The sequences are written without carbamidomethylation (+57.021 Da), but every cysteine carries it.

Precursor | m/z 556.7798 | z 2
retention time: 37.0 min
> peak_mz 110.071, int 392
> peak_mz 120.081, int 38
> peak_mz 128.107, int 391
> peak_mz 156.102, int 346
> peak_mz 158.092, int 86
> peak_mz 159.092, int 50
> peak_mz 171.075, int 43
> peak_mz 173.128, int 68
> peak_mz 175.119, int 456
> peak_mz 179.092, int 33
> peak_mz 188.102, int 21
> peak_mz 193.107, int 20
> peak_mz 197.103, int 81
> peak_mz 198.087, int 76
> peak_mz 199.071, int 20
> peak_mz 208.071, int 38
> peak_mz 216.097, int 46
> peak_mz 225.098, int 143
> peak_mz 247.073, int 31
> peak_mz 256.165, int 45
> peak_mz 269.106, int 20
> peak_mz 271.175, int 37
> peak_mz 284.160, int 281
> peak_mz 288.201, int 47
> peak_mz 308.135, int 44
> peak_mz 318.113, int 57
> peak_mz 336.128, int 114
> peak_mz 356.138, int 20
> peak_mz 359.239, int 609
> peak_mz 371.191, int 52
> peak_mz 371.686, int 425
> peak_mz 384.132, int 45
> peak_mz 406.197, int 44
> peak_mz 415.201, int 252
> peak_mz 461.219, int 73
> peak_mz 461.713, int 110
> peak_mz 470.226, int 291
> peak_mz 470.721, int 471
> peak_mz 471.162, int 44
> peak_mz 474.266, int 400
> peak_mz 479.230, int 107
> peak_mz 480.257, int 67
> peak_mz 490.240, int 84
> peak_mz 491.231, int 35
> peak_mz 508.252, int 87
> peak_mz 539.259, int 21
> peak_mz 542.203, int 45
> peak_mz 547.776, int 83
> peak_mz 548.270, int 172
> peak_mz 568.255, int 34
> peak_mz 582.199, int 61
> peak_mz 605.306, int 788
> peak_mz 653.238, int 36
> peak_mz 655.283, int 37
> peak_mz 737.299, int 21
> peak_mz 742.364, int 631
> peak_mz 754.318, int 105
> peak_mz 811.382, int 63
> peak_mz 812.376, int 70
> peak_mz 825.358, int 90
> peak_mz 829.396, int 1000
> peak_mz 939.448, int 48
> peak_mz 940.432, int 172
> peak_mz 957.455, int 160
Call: [Acetyl]-LQSHMDALR (almost certain)
Formula: C46H77N15O15S | Observed mass: 1111.545 Da
Marked peaks:
829.40: y7+
605.31: y5+
742.36: y6+
359.24: y3+
470.72: y8-NH3++
175.12: y1+
371.69: y6++
474.27: y4+
110.07: imm. H
128.11: a1+
156.10: b1+
470.23: y8-H2O++
284.16: b2+
415.20: y7++
548.27: prec-NH3++
940.43: y8-NH3+
957.46: y8+
225.10: internal SH
479.23: y8++
754.32: b6+
825.36: b7+
508.25: b4+
158.09: y1-NH3+
490.24: b4-H2O+
547.78: prec-H2O++
197.10: internal SH-CO
198.09: internal QS-H2O
812.38: y7-NH3+
480.26: a4+
811.38: y7-H2O+
318.11: internal MDA
371.19: b3+
939.45: y8-H2O+
288.20: y2+
216.10: internal QS
256.17: a2+
384.13: internal HMD
406.20: y7-H2O++
471.16: internal SHMD
271.18: y2-NH3+
247.07: internal MD
188.10: internal QS-CO
269.11: internal HM
356.14: internal SHM

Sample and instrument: This one is from Homo sapiens. The fragments were produced by HCD.